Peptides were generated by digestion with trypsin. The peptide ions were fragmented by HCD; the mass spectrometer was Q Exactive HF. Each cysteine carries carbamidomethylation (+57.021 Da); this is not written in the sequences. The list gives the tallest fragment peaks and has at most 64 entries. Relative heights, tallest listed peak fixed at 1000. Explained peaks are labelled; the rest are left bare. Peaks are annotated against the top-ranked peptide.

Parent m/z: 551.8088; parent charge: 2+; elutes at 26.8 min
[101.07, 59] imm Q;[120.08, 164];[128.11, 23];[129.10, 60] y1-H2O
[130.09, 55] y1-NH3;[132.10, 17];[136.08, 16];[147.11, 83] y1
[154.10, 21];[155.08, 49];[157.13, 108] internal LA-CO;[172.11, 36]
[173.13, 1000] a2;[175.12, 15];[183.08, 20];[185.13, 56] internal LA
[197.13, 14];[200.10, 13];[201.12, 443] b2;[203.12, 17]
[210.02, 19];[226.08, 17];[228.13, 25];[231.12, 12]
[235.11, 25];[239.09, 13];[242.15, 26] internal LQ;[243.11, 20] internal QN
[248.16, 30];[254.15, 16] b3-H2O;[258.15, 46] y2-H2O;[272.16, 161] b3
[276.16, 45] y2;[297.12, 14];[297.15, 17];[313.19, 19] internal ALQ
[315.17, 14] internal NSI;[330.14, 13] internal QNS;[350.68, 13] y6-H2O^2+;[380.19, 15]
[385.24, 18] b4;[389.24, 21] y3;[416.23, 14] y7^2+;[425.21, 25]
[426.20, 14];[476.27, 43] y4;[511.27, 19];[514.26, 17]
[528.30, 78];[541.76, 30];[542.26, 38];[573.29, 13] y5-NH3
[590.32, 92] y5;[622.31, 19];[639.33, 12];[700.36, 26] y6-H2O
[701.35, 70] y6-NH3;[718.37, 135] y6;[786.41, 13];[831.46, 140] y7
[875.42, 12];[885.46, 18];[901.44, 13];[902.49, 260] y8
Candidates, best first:
  SLALQNSIEK, 0.99
Molecular formula: C47H83N13O17; Matched intensity: 77%; Neutral mass: 1101.603 Da; Specificity: one end was not made by the enzyme; Order taken from the database: S1-L2